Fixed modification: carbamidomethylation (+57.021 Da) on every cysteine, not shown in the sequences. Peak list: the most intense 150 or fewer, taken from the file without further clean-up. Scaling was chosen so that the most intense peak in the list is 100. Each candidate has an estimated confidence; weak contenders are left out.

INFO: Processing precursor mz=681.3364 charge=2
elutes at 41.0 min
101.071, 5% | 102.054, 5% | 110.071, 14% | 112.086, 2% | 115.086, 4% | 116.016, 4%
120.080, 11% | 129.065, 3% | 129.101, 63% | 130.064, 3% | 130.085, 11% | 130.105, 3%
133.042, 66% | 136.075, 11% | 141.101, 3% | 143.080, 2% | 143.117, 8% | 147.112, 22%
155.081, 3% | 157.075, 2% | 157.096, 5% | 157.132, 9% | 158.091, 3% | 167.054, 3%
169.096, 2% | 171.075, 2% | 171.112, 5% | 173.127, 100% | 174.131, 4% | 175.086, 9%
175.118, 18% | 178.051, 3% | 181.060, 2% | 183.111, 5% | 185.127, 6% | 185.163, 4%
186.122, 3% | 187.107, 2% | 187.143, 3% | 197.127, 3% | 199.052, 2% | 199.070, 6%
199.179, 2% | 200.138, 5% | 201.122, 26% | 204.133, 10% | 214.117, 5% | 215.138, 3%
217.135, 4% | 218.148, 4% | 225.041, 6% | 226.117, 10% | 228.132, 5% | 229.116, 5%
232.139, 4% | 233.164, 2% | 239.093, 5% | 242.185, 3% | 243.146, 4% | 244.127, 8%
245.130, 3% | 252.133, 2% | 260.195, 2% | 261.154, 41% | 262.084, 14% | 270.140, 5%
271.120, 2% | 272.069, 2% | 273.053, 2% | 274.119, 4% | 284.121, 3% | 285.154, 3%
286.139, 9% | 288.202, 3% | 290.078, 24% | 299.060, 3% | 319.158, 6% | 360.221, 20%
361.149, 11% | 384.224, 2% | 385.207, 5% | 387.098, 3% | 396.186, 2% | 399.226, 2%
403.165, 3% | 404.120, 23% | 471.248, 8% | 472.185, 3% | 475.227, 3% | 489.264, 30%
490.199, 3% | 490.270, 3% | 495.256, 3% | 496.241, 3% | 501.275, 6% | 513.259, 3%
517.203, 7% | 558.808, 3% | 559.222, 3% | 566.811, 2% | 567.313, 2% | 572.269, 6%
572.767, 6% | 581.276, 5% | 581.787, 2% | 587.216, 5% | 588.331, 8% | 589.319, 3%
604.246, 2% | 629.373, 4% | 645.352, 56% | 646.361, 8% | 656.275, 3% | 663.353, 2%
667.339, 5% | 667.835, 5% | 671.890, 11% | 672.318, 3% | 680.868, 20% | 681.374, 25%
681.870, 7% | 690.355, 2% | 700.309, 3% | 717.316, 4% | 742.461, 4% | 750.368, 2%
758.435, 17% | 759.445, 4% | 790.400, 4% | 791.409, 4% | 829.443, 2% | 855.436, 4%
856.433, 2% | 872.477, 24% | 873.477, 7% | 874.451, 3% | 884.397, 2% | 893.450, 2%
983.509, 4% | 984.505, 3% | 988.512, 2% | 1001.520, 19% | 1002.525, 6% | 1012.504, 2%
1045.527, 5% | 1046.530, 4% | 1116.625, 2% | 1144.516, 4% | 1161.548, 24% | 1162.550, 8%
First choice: SLCENLGVEVNK [0.90]
Modifications: only the fixed ones; Elemental formula: C56H96N16O21S; Monoisotopic mass: 1360.6657 Da; Error: -5.4 ppm; Share of listed intensity explained: 65%; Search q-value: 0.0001; Residues whose order the peaks leave open: S1-L2
Interpreted peaks: 147.112 [y1]; 261.154 [y2]; 360.221 [y3]; 489.264 [y4]; 588.331 [y5]; 645.352 [y6]; 758.435 [y7]; 872.477 [y8]; 1001.520 [y9]; 1161.548 [y10]; 581.276 [y10^2]; 201.122 [b2]; 361.149 [b3]; 717.316 [b6]; 129.101 [y1-H2O]; 130.085 [y1-NH3]; 243.146 [y2-H2O]; 244.127 [y2-NH3]; 471.248 [y4-H2O]; 983.509 [y9-H2O]; 1144.516 [y10-NH3]; 572.269 [y10-H2O^2]; 572.767 [y10-NH3^2]; 183.111 [b2-H2O]; 472.185 [b4-H2O]; 173.127 [a2]; 143.117 [int LG-CO]; 157.096 [int GV]; 171.112 [int LG]; 186.122 [int VN-CO]; 200.138 [int NL-CO]; 214.117 [int VN]; 228.132 [int NL]; 229.116 [int VE]; 262.084 [int CE-CO]; 272.069 [int CE-H2O]; 274.119 [int LC]; 285.154 [int NLG]; 286.139 [int GVE]; 290.078 [int CE]; 384.224 [int NLGV]; 385.207 [int GVEV]; 404.120 [int CEN]; 517.203 [int LCEN]; 102.054 [immonium E]; 133.042 [immonium C(cam)]; 130.105 [y1-H2O isotope]; 174.131 [a2 isotope]; 245.130 [y2-NH3 isotope]; 490.270 [y4 isotope]; 646.361 [y6 isotope]; 759.445 [y7 isotope]; 873.477 [y8 isotope]; 984.505 [y9-H2O isotope]; 1002.525 [y9 isotope]; 1162.550 [y10 isotope]

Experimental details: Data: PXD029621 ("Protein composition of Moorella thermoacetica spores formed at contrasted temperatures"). Sample organism: Moorella thermoacetica ATCC 39073. The study asks how sporulation temperature affects the structure and protein composition of Moorella thermoacetica spores. Spores were produced at the optimal (55 °C) or low-limit (45 °C) temperature, and total spore protein extracts were compared by label-free shotgun proteomics on three biological replicates per temperature. Conditions of this sample: strain: ATCC 39073; material: spores; treatment: sporulation at 55 °C; medium: meat liver agar; extract: total spore protein extract. Digestion of the proteins employed trypsin. Mass spectrometer: Exactive Plus. Fragmentation method: HCD.